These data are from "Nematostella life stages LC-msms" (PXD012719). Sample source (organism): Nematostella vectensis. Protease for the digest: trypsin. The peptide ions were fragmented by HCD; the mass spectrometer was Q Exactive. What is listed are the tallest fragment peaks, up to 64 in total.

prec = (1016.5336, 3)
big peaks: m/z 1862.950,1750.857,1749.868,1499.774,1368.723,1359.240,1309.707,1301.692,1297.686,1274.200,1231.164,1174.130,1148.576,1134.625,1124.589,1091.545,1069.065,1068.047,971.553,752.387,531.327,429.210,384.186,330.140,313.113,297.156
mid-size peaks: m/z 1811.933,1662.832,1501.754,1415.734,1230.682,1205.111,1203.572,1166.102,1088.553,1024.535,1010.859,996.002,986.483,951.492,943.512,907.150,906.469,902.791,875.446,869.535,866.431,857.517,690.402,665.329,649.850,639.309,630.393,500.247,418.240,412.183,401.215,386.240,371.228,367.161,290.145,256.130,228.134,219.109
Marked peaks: y2 +DR = 290.145, y3 +K = 418.240, y4 +L = 531.327, y5 +V = 630.393, y7 +NL = 857.517, y8 +N = 971.553, y9 +Y = 1134.625, y10 +Y = 1297.686, y11 +A = 1368.723, y12 +M = 1499.774, y13 +Y = 1662.832, y14 +S = 1749.868, y14++ = 875.446, y15 +L = 1862.950, y20++ = 1231.164, b3 +SNQ = 330.140, b4 +V = 429.210, b5 +A = 500.247, y3-NH3 = 401.215, y14-H2O++ = 866.431, y19-NH3++ = 1166.102, y22-NH3++ = 1301.692, b3-NH3 = 313.113, b4-NH3 = 412.183, prec-NH3+++ = 1010.859, QV internal = 228.134, VASL internal = 371.228, y14 M+1 = 1750.857
Leading candidate: SNQVASLVISK[+58.0055]LSYMAYYNNLVLKDR (70%)